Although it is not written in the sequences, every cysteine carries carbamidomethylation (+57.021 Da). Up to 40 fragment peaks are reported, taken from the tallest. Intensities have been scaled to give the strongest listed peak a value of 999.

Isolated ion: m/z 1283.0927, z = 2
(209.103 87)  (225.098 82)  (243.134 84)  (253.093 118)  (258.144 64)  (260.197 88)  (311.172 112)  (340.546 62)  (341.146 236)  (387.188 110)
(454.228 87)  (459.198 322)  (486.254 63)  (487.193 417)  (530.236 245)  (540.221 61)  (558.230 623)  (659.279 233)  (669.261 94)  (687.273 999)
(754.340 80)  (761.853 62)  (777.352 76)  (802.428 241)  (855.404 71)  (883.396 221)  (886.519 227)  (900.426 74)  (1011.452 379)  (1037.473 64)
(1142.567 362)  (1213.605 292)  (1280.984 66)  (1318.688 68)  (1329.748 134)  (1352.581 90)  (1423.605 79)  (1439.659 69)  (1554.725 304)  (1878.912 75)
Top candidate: AYDHAEPVQPEDAPQDIANDELK, 0.90
Formula: C110H165N29O42; Share of listed intensity explained: 84%; Bond coverage: 9 of 22; Protein's organism: Saccharomyces cerevisiae; Specificity: one end was not made by the enzyme; Order taken from the database: A1-H4, P7-V8, P10-D12, P14-D16, I17-E21, L22-K23
Peaks accounted for: 209.103 -> int HA | 225.098 -> int DH-CO | 243.134 -> int EL | 253.093 -> int DH | 260.197 -> y2 | 341.146 -> int PQD | 454.228 -> int EPVQ | 459.198 -> a4 | 486.254 -> y4-H2O | 487.193 -> b4 | 530.236 -> a5 | 540.221 -> b5-H2O | 558.230 -> b5 | 659.279 -> a6 | 669.261 -> b6-H2O | 687.273 -> b6 | 802.428 -> y7 | 855.404 -> a8 | 883.396 -> b8 | 900.426 -> y8-NH3 | 1011.452 -> b9 | 1142.567 -> y10 | 1213.605 -> y11 | 1352.581 -> b12 | 1423.605 -> b13 | 1439.659 -> y13-H2O | 1554.725 -> y14 | 1878.912 -> y17

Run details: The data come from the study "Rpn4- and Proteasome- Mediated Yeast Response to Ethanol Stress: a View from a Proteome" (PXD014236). Taxon: Saccharomyces cerevisiae. Sample conditions: medium: YPD. Proteins were digested with trypsin. The mass spectrometer used for acquisition was Q Exactive HF.